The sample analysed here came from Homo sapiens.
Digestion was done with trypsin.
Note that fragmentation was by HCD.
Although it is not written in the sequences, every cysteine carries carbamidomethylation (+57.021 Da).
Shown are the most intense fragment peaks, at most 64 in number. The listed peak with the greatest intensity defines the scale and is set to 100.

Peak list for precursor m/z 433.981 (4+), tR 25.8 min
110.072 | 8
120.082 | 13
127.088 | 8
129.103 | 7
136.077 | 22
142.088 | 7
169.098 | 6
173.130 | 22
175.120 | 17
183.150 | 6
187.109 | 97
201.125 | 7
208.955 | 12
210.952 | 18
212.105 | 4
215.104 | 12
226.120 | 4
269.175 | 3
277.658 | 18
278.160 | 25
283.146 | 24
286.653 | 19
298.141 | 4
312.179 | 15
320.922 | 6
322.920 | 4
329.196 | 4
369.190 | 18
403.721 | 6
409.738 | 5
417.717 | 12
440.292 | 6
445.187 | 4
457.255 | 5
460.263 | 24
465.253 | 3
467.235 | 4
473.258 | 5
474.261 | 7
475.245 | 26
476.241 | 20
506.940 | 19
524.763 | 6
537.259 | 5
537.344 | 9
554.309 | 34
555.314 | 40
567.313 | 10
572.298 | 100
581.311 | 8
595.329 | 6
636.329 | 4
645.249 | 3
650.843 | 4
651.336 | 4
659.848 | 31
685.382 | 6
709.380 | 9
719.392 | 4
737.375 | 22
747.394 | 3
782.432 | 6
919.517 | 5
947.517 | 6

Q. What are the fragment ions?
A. 175.120: y1, 312.179: y2, 475.245: y3, 572.298: y4, 286.653: y4++, 685.382: y5, 782.432: y6, 595.329: y10++, 659.848: y11++, 709.380: y12++, 473.258: y12+++, 506.940: y13+++, 215.104: b2, 476.241: b9++, 524.763: b10++, 581.311: b11++, 650.843: y11-H2O++, 651.336: y11-NH3++, 298.141: b3-H2O, 467.235: b9-H2O++, 187.109: a2, 173.130: internal VT-CO, 201.125: internal VT, 212.105: internal GGP, 110.072: imm H, 136.077: imm Y

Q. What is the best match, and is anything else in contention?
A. DVTVERHGGPLPYHR
Probability correct: 99%

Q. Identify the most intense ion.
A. The peak at m/z 572.298 is assigned to y4, which represents the last 4 residues (PYHR), charge 1+.

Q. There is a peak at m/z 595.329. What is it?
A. The m/z 595.329 peak is y10++, meaning the last 10 residues (RHGGPLPYHR), charge 2+.